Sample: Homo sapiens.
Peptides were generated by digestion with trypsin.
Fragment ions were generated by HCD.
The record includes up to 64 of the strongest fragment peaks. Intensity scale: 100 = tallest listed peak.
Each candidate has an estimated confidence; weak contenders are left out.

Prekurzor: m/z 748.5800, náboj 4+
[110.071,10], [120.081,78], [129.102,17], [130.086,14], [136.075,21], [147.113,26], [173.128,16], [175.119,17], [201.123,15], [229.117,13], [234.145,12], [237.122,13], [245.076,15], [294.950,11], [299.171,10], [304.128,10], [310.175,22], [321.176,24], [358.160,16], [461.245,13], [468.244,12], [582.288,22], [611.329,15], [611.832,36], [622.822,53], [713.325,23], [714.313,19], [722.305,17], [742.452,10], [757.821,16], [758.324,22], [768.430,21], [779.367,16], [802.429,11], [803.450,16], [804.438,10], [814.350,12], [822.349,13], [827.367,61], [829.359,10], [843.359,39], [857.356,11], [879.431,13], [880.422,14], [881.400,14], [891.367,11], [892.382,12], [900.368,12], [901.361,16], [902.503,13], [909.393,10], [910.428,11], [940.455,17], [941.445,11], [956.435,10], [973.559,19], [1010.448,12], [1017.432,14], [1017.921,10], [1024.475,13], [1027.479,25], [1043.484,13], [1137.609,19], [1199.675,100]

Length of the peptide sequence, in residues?
The peptide is 26 residues long.

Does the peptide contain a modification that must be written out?
Yes, this peptide carries oxidation on M1.

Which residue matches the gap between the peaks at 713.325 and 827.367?
Taking the difference yields 114.042, in agreement with asparagine (N), residue mass 114.043.

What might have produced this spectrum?
M[+15.9949]INHDSEKEDIDAESSFSLNMNFSSK 99%

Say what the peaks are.
147.11,y1
234.15,y2
321.18,y3
468.24,y4
582.29,y5
713.33,y6
827.37,y7
940.46,y8
1027.48,y9
722.31,b12 2+
757.82,b13 2+
822.35,b14 2+
129.10,y1-H2O
130.09,y1-NH3
1010.45,y9-NH3
857.36,b15-NH3 2+
900.37,b16-H2O 2+
1017.43,b18-H2O 2+
1017.92,b18-NH3 2+
358.16,int. EDI
110.07,immonium H
120.08,immonium F
758.32,b13 2+ 13C

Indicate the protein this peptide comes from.
Cullin-2 (CUL2, Q13617), residues 622 to 647.

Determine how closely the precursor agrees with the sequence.
A theoretical m/z of 748.5800 puts the error at 0.0 ppm.

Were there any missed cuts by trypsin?
1, C-terminal to K8.

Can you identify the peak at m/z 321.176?
The identity of the m/z 321.176 peak is y3: the last 3 residues (SSK), charge 1+.